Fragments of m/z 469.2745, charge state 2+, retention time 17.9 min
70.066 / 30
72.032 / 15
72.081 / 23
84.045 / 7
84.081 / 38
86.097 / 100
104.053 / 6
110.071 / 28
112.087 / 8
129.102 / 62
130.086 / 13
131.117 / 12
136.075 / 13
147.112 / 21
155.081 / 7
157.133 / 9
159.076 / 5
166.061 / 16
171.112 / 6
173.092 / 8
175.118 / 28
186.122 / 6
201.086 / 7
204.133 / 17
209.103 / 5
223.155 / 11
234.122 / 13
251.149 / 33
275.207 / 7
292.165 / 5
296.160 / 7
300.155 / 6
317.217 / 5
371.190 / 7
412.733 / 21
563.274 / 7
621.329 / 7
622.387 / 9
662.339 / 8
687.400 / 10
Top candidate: LHAVEALGK
Est. probability: 99%
PTMs: none | Mass error: -5.1 ppm | Matched intensity: 68% | Source protein: HEAT repeat domain-containing protein (NITMOv2_4498, A0A0K2GJS3) | Stretches of unproven order: A3-A6
Marked peaks:
147.112,y1+
204.133,y2+
317.217,y3+
687.400,y7+
412.733,y8++
251.149,b2+
621.329,b6+
129.102,y1-H2O+
130.086,y1-NH3+
186.122,y2-H2O+
223.155,a2+
171.112,int AV
173.092,int EA-CO
201.086,int EA
209.103,int HA
300.155,int AVE
371.190,int AVEA
72.081,V immonium
84.045,E-H2O immonium
84.081,K-NH3 immonium
86.097,L/I immonium
110.071,H immonium

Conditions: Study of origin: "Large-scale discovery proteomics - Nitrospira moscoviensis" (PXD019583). The sample comes from Nitrospira moscoviensis. The protease used was trypsin. The measurements were made on Q Exactive.